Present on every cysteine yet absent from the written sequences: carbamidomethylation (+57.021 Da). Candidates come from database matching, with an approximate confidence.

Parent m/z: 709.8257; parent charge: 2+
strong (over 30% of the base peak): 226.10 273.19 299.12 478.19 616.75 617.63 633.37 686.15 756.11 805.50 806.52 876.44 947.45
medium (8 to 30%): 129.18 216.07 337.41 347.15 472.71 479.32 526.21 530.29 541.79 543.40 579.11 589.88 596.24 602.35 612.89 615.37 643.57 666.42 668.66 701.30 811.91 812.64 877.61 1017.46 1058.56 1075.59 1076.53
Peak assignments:
633.37	y5
805.50	y7
876.44	y8
947.45	y9
1075.59	y10
602.35	y12^2
216.07	b2
273.19	b3
543.40	b6
615.37	y5-H2O
1058.56	y10-NH3
526.21	b6-NH3
596.24	b7-H2O
806.52	y7 iso1
877.61	y8 iso1
1076.53	y10 iso1
Sequence: TNGAQAAGDQGLCR (confidence 99%)
Molecular formula: C54H91N21O22S
Monoisotopic mass: 1417.6368 Da
Error: +0.0 ppm
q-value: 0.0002
Protein: Uncharacterized protein (BK022_23385, A0A1S1P0S4)
Position in protein: 20-33
Taxon: Methylorubrum extorquens
Stretches of unproven order: T1-N2, G8-D9, Q10-R14

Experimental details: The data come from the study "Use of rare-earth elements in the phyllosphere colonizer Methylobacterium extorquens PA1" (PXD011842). Species sampled: Methylorubrum extorquens PA1. Recorded for this sample: strain: PA1; material: bacterial cells. The protease used was trypsin. Acquired on Orbitrap Fusion with HCD. Low-resolution MS/MS; allow 0.5 m/z on fragment masses.